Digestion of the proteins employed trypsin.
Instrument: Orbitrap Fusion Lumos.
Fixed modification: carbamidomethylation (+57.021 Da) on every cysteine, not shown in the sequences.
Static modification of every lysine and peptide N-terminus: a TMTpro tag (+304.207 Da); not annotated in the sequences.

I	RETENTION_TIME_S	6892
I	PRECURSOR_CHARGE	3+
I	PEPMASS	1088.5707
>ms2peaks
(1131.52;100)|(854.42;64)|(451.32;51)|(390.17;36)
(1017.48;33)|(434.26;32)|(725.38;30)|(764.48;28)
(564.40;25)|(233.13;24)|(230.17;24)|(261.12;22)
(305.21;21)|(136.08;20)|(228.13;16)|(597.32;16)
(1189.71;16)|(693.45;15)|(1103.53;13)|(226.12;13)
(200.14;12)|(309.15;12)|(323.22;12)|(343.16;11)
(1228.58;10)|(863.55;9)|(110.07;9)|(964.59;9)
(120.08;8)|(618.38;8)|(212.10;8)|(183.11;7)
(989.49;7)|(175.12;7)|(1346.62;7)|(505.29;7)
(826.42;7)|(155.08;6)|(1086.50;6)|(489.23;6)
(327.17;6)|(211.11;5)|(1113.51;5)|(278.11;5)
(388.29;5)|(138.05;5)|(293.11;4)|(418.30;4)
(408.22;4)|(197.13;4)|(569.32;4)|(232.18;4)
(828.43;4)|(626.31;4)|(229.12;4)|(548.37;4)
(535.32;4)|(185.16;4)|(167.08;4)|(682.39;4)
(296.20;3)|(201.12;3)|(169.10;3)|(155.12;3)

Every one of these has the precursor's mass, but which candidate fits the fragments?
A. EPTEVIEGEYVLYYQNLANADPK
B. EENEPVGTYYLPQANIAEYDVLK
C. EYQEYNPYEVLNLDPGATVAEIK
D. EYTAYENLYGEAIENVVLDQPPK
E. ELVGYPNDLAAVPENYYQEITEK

Answer: C, EYQEYNPYEVLNLDPGATVAEIK. Matched ions (b and y): 3 for A, 3 for B, 14 for C, 4 for D and 2 for E.

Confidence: secure
Fragment assignments: {"y1": 451.32, "y2": 564.40, "y3": 693.45, "y4": 764.48, "y5": 863.55, "y6": 964.59, "y9": 1189.71, "b1": 434.26, "b2": 597.32, "b3": 725.38, "b4": 854.42, "b5": 1017.48, "b6": 1131.52, "b7": 1228.58, "b6-H2O": 1113.51, "a2": 569.32, "a4": 826.42, "a5": 989.49, "a6": 1103.53, "PG internal": 155.08, "TV-H2O internal": 183.11, "LN-CO internal": 200.14, "TV internal": 201.12, "EV-H2O internal": 211.11, "NP internal": 212.10, "PGA internal": 226.12, "LN internal": 228.13, "EV internal": 229.12, "PY-CO internal": 233.13, "PY internal": 261.12, "YN internal": 278.11, "EY internal": 293.11, "PGAT internal": 327.17, "NLD internal": 343.16, "PYE internal": 390.17, "PYEV internal": 489.23, "immonium Y": 136.08, "tag ion": 305.21}